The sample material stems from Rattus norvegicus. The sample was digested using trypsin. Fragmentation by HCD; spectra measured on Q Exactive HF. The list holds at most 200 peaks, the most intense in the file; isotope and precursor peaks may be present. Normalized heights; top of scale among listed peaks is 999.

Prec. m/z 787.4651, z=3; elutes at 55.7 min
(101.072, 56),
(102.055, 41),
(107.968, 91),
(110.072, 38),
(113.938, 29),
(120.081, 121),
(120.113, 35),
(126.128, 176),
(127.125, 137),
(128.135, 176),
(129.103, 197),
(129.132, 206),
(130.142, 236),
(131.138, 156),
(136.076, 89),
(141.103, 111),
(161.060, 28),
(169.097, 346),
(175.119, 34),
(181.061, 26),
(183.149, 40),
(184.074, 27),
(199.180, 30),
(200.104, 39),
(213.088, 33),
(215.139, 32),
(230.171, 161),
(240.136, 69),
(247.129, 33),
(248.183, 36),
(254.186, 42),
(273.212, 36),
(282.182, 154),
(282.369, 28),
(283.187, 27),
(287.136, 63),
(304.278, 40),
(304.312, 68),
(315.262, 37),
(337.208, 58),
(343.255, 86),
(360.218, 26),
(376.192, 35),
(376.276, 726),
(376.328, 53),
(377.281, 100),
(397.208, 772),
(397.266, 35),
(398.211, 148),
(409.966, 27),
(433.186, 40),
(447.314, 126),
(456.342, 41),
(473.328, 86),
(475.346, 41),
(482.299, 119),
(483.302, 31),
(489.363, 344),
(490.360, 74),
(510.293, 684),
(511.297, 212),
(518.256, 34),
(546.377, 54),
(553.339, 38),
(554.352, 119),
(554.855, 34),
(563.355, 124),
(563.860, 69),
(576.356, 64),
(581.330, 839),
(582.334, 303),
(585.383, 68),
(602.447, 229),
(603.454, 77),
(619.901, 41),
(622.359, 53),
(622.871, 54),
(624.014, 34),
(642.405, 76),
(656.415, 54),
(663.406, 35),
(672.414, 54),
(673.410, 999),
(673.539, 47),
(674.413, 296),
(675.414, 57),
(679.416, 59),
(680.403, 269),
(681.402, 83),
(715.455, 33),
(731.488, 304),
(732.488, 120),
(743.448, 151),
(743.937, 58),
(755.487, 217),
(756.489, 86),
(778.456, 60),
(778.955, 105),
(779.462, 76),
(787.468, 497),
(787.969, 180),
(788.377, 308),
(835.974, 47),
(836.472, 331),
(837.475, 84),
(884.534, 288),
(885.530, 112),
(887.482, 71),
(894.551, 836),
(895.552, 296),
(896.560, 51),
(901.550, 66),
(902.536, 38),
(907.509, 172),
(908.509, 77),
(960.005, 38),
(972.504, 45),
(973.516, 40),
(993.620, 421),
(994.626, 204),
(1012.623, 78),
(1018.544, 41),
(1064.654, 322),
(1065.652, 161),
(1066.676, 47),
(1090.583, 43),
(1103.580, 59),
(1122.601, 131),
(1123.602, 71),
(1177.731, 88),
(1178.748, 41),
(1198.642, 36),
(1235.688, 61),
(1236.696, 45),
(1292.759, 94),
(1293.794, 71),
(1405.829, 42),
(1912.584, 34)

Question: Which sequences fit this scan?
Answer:
1. LLEGIEK(+229.16)IISQAYPEAK(+229.16)	firm, 99%

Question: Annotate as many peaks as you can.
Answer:
- imm(Q), 101.072
- imm(E), 102.055
- reporter, 126.128
- reporter, 127.125
- reporter, 128.135
- reporter, 129.132
- reporter, 130.142
- reporter, 131.138
- imm(Y), 136.076
- a2, 199.180
- whole tag, 230.171
- int SQA, 287.136
- y4++, 337.208
- y1, 376.276
- y1 iso1, 377.281
- y2, 447.314
- b8-H2O++, 554.352
- b8-H2O++ iso1, 554.855
- b8++, 563.355
- b8++ iso1, 563.860
- y3, 576.356
- b9++, 619.901
- y4, 673.410
- y4 iso1, 674.413
- y4 iso2, 675.414
- precursor+++, 787.468
- b13-NH3++, 835.974
- y5, 836.472
- y5 iso1, 837.475
- y6, 907.509
- y6 iso1, 908.509
- b7, 1012.623
- y7-NH3, 1018.544
- y8, 1122.601
- y8 iso1, 1123.602
- y9, 1235.688
- y9 iso1, 1236.696

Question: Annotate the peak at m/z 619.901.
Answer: m/z 619.901 corresponds to b9++, i.e. the first 9 residues (LLEGIEKII), charge 2+.

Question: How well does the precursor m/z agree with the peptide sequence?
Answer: By calculation the m/z is 787.4662, which means an error of -1.4 ppm.